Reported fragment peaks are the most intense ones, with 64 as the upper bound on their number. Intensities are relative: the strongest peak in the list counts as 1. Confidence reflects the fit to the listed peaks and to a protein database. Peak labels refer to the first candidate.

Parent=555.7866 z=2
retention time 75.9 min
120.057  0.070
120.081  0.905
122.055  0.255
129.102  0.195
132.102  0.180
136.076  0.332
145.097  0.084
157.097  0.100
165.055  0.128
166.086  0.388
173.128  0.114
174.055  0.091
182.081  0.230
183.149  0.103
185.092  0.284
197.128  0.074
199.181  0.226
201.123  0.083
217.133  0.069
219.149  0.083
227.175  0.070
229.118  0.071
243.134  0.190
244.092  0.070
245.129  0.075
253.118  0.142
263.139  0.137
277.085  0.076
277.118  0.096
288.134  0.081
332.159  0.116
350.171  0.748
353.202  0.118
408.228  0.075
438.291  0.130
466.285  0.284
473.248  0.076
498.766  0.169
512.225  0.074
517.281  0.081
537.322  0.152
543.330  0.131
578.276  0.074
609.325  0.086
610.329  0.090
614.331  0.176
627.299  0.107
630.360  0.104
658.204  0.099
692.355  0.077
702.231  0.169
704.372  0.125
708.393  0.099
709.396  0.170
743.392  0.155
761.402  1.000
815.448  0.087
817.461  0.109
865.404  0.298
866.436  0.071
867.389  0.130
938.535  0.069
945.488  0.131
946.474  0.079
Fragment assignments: 166.086 y1, 253.118 y2, 350.171 y3, 866.436 y8, 245.129 b2, 543.330 b5, 630.360 b6, 761.402 b7, 945.488 b9, 473.248 b9^2, 332.159 y3-18, 946.474 y9-17, 743.392 b7-18, 217.133 a2, 614.331 internal PKAVSM, 120.081 immonium F
Putative peptide: FPKAVSMPSF
Confidence in the match: 0.99
Other possibilities: n/a
PTMs: none | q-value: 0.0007 | Taxon: Homo sapiens | Observed mass: 1109.559 Da | Order taken from the database: F1-P2, K3-V5

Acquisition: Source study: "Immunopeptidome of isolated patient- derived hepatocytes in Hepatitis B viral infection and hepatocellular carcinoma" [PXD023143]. The sample material stems from Homo sapiens. The study maps HLA class I peptides presented by primary hepatocytes isolated from liver tissue of patients with HBV infection and/or hepatocellular carcinoma, to find HBV-derived and tumour-associated antigen peptides for immunotherapy. Hepatocytes from tumour-free and tumour tissues were isolated without perfusion, HLA-I complexes were immunoprecipitated, and the eluted peptides were identified by LC-MS/MS. Conditions of this sample: extract: HLA-I bound peptides (immunoprecipitation). Protease digestion: not performed. Mass spectrometer Orbitrap Fusion Lumos, fragmentation HCD.